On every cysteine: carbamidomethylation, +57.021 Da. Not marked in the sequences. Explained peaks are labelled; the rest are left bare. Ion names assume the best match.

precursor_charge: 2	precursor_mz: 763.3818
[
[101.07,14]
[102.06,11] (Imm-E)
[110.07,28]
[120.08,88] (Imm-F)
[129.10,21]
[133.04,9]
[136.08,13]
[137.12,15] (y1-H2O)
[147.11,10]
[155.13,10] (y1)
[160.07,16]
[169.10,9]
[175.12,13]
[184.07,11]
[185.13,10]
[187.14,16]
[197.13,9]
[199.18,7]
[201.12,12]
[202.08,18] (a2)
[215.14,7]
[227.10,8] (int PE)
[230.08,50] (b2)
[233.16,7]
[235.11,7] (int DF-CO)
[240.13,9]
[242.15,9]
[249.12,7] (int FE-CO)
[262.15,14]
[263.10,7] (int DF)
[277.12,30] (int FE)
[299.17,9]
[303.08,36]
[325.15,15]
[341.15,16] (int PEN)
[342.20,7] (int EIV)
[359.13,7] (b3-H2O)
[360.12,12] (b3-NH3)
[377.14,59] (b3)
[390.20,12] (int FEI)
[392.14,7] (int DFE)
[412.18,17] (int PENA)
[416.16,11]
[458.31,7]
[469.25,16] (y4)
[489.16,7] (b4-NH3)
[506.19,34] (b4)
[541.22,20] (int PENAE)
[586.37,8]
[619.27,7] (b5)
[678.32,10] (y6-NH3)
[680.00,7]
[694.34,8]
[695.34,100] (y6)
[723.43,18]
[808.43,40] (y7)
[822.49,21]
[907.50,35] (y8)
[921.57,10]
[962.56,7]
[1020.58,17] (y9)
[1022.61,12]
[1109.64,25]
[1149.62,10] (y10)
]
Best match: NDFEIVLPENAEK(+8.01)
Probability correct: 0.99
Modified residues: a heavy SILAC label on K13 | Monoisotopic mass: 1524.7551 Da | Bond coverage: 8 of 12 | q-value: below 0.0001 | From protein: Cell division cycle 5-like protein (CDC5L, Q99459) | Protein's organism: Homo sapiens | Precursor neutral mass: 1524.749 Da | Order not shown by the fragments: N1-D2, P8-E9, N10-E12

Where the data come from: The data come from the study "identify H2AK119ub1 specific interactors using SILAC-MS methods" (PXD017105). This one is from Homo sapiens. Sample details: strain: HEK293T; material: nuclear extract pull-down; extract: mononucleosome pull-down, in-gel digest; bait: H2AK119ub1 mononucleosome and unmodified H2A mononucleosome mixed. The enzyme used for digestion was trypsin. Fragmentation by HCD; spectra measured on Q Exactive.